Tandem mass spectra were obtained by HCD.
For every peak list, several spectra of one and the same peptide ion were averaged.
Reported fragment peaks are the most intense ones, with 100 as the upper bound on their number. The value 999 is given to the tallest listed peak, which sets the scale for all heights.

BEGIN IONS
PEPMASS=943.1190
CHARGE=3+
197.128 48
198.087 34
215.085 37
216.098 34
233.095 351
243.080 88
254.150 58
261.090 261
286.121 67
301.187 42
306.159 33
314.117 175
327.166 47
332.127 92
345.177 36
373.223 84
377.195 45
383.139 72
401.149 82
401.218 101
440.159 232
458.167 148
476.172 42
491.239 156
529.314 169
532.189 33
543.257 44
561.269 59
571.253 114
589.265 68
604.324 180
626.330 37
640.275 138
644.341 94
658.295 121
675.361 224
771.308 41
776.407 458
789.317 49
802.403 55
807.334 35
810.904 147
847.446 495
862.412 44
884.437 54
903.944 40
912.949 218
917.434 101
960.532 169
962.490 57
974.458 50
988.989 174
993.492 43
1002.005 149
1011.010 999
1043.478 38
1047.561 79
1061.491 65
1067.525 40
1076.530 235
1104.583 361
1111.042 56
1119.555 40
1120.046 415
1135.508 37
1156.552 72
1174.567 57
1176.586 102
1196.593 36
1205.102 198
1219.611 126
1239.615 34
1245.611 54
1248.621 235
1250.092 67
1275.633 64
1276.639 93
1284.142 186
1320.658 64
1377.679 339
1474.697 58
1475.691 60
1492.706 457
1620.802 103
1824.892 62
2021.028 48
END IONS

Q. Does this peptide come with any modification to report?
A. Yes. Modification(s): deamidation on N14.

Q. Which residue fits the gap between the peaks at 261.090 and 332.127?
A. Gap: 71.037 | Match: alanine (A) | Residue mass: 71.037

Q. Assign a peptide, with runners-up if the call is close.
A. EMASGLSMPVGFKN(deam)GTDGSLATAINAMR
Chance of being right: 0.99

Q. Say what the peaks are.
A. 306.159 is y2; 377.195 is y3; 491.239 is y4; 604.324 is y5; 675.361 is y6; 776.407 is y7; 847.446 is y8; 960.532 is y9; 1047.561 is y10; 1104.583 is y11; 1219.611 is y12; 1320.658 is y13; 1377.679 is y14; 1492.706 is y15; 1620.802 is y16; 810.904 is y16++; 884.437 is y17++; 1824.892 is y18; 912.949 is y18++; 962.490 is y19++; 2021.028 is y20; 1011.010 is y20++; 1076.530 is y21++; 1120.046 is y22++; 1176.586 is y23++; 1205.102 is y24++; 1248.621 is y25++; 1284.142 is y26++; 261.090 is b2; 332.127 is b3; 589.265 is b6; 807.334 is b8; 1474.697 is y15-H2O; 1475.691 is y15-NH3; 903.944 is y18-H2O++; 1002.005 is y20-H2O++; 1067.525 is y21-H2O++; 1111.042 is y22-H2O++; 1196.593 is y24-NH3++; 1239.615 is y25-H2O++; 243.080 is b2-H2O; 314.117 is b3-H2O; 401.149 is b4-H2O; 458.167 is b5-H2O; 571.253 is b6-H2O; 233.095 is a2; 561.269 is a6; 197.128 is int. PV; 198.087 is int. ASG-H2O; 216.098 is int. ASG; 254.150 is int. PVG; 345.177 is int. SGLS; 401.218 is int. PVGF; 529.314 is int. PVGFK; 644.341 is int. PVGFKN(deam)

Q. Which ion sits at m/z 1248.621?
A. The peak at m/z 1248.621 is the ion y25++, which here means the last 25 residues (SGLSMPVGFKNGTDGSLATAINAMR), charge 2+.